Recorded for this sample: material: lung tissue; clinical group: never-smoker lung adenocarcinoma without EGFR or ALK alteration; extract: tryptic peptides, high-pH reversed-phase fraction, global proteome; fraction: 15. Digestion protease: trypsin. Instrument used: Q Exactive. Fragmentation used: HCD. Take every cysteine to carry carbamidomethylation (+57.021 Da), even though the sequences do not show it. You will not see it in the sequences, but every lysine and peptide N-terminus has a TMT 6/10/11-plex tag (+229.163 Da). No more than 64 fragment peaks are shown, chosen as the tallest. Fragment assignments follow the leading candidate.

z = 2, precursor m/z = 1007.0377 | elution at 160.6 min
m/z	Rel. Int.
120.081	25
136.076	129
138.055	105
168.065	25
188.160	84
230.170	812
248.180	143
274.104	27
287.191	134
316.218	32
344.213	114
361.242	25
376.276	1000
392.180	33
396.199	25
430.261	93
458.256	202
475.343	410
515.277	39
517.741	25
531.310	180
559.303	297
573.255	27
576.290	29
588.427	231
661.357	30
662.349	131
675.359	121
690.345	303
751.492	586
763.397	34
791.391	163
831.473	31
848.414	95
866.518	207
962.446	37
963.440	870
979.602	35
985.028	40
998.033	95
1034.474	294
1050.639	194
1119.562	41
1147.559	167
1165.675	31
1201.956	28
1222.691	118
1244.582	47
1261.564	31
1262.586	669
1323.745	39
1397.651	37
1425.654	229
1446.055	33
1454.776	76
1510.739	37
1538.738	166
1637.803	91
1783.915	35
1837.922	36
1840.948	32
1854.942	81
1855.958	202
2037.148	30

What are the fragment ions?
136.08 immonium Y, 230.17 intact tag, 274.10 internal-TGD, 287.19 b1, 316.22 a2, 344.21 b2, 376.28 y1, 392.18 internal-IDY, 430.26 a3, 458.26 b3, 475.34 y2, 531.31 a4, 559.30 b4, 588.43 y3, 662.35 a5, 690.35 b5, 751.49 y4, 763.40 a6, 791.39 b6, 848.41 b7, 866.52 y5, 963.44 b8, 979.60 y6, 998.03 p-H2O^2+, 1034.47 b9, 1050.64 y7, 1119.56 a10, 1147.56 b10, 1165.68 y8, 1222.69 y9, 1244.58 b11-H2O, 1262.59 b11, 1323.75 y10, 1397.65 a12, 1425.65 b12, 1454.78 y11, 1510.74 a13, 1538.74 b13, 1637.80 b14

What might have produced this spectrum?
{"GGNTMTGDAIDYLVK": "high"}

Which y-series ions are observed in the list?
y1, y2, y3, y4, y5, y6, y7, y8, y9, y10 and y11.